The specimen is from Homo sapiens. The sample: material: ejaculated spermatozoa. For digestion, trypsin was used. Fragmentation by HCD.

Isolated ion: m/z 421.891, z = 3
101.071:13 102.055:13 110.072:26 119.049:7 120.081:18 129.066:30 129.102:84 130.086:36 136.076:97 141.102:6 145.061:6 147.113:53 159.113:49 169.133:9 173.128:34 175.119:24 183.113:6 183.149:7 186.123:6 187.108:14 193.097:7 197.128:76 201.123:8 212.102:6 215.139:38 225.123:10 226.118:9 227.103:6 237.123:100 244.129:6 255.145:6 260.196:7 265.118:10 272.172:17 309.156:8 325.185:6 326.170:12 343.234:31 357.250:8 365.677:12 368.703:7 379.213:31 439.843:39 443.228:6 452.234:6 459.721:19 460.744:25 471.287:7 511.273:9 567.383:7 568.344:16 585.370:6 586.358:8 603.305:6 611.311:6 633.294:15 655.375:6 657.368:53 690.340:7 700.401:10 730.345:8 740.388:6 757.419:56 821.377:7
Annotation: 147.113 [y_1], 343.234 [y_3], 586.358 [y_5], 700.401 [y_6], 757.419 [y_7], 379.213 [y_7^2], 460.744 [y_8^2], 511.273 [y_9^2], 129.102 [y_1-H2O], 130.086 [y_1-NH3], 740.388 [y_7-NH3], 452.234 [y_8-NH3^2], 225.123 [b_2-H2O], 326.170 [b_3-H2O], 102.055 [a_1], 215.139 [a_2], 136.076 [immonium Y]
Putative peptide: EITYGNN(deam)KPVK [tentative]; EITYGN(deam)NKPVK [tentative]